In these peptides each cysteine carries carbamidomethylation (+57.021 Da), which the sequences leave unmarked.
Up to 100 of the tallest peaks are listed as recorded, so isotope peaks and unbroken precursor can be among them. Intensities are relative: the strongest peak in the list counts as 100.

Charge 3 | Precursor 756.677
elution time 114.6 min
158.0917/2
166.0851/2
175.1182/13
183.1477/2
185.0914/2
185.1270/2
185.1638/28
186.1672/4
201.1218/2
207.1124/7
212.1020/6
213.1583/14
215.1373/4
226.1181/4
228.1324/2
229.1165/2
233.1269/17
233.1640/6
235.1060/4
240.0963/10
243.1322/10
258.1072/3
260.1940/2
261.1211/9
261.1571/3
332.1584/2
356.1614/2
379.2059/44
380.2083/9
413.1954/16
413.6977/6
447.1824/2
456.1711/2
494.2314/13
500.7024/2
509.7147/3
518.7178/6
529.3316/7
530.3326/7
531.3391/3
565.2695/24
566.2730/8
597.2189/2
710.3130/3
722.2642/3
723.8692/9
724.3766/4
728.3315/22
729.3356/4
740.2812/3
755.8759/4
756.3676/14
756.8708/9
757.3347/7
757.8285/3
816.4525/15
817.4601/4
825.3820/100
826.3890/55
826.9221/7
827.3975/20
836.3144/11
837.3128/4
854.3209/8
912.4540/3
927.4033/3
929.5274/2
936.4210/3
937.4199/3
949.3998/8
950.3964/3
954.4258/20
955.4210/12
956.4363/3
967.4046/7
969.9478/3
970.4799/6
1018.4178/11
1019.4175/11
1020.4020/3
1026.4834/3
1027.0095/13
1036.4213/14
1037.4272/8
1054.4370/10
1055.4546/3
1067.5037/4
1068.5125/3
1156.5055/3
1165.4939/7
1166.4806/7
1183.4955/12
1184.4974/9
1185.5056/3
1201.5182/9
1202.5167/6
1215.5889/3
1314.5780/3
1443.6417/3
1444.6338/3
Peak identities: 158.0917 is y1-NH3; 175.1182 is y1; 201.1218 is internal IS; 207.1124 is internal SF-CO; 215.1373 is internal LE-CO; 228.1324 is internal NI; 233.1269 is internal PY-CO; 233.1640 is internal FL-CO; 235.1060 is internal SF; 240.0963 is b2-H2O; 243.1322 is internal LE; 258.1072 is b2; 261.1211 is internal PY; 261.1571 is internal FL; 332.1584 is internal PYA; 356.1614 is y6-NH3 2+; 379.2059 is y3; 380.2083 is y3 M+1; 413.1954 is y7 2+; 413.6977 is y7 2+ M+1; 447.1824 is internal PYAD; 456.1711 is b4-H2O; 494.2314 is y4; 518.7178 is b9-H2O 2+; 565.2695 is y5; 566.2730 is y5 M+1; 710.3130 is y6-H2O; 722.2642 is b6-H2O; 728.3315 is y6; 729.3356 is y6 M+1; 740.2812 is b6; 825.3820 is y7; 826.3890 is y7 M+1; 827.3975 is y7 M+2; 836.3144 is b7-H2O; 837.3128 is b7-H2O M+1; 854.3209 is b7; 936.4210 is y8-H2O; 937.4199 is y8-H2O M+1; 949.3998 is b8-H2O; 950.3964 is b8-H2O M+1; 954.4258 is y8; 955.4210 is y8 M+1; 967.4046 is b8; 1036.4213 is b9-H2O; 1037.4272 is b9-H2O M+1; 1054.4370 is b9; 1067.5037 is y9; 1068.5125 is y9 M+1; 1183.4955 is b10-H2O; 1184.4974 is b10-H2O M+1; 1185.5056 is b10-H2O M+2; 1201.5182 is b10; 1202.5167 is b10 M+1; 1314.5780 is b11; 1443.6417 is b12; 1444.6338 is b12 M+1
Suggested sequence: EQTDEHNISFLEPYADGFR
Reliability: 0.99
Elemental formula: C100H142N26O35 | Monoisotopic mass: 2267.0131 Da | Cleavages seen: 13 of 18 | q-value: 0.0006

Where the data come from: Proteins were cut into peptides with trypsin. Acquired on Q Exactive.